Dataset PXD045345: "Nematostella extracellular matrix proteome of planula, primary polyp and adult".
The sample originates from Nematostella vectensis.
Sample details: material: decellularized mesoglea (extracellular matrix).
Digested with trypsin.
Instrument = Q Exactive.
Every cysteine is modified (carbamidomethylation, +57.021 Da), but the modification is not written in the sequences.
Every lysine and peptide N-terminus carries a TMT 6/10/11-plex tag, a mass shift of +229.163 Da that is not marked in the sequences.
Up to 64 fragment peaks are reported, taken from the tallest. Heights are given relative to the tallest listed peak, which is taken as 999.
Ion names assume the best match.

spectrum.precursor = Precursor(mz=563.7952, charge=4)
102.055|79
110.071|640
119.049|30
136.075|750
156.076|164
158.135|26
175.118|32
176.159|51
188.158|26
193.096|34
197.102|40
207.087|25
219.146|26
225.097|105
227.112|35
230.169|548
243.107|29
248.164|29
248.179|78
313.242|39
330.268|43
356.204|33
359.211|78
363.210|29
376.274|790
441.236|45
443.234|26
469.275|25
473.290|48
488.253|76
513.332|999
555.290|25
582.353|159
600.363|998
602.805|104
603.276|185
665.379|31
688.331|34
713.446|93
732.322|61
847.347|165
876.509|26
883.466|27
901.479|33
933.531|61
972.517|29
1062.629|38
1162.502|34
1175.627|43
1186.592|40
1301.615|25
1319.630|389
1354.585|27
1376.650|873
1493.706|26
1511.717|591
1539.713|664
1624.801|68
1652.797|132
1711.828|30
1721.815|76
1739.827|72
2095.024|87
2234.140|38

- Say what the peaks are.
  102.055 Imm-E, 110.071 Imm-H, 136.075 Imm-Y, 197.102 internal SH-CO, 207.087 internal SH-H2O, 225.097 internal SH, 230.169 tag ion, 359.211 b1, 376.274 y1, 469.275 y8 3+, 473.290 internal DK, 488.253 b2, 513.332 y2, 582.353 y3-H2O, 600.363 y3, 602.805 b6 2+, 603.276 b3, 713.446 y4, 732.322 b4, 847.347 b5, 876.509 y5, 933.531 y6, 1186.592 b6-H2O, 1301.615 b7-H2O, 1319.630 b7, 1376.650 b8, 1511.717 a9, 1539.713 b9, 1624.801 a10, 1652.797 b10, 1711.828 a11, 1721.815 b11-H2O, 1739.827 b11

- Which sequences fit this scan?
  EEDEDKDGYISHK, very strong

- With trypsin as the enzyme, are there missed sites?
  The number of missed sites is 1: after K6.